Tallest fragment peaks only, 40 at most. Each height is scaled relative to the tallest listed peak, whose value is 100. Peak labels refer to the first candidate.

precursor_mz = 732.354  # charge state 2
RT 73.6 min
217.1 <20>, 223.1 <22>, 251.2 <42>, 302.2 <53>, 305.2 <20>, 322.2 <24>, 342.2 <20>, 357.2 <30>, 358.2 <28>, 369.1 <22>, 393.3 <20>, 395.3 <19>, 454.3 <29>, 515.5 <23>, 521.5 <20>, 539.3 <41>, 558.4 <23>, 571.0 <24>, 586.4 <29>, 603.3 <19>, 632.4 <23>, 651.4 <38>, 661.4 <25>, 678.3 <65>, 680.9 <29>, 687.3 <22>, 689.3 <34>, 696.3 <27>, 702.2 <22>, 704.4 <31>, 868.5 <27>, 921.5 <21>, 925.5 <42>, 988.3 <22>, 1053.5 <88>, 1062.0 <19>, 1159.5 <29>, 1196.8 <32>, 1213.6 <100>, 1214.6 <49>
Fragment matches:
ion	m/z
a2	223.1
b2	251.2
y3	305.2
b3-H2O	393.3
y5	539.3
y8	868.5
b8	925.5
y10	1053.5
b10	1159.5
y11	1213.6
y11 isotope	1214.6
Sequence: HLC(+57.02)GQLTDYATGK - 0.90
Elemental formula: C62H98N18O21S

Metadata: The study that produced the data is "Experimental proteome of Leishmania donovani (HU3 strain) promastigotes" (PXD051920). organism=Leishmania donovani. Sample conditions: strain: HU3; material: promastigote cells; time: mid-logarithmic growth phase; medium: RPMI with 10% fetal bovine serum and hemin. enzyme=trypsin. Instrument of acquisition: LTQ Orbitrap Velos. Expect fragment mass errors of up to 0.5 m/z.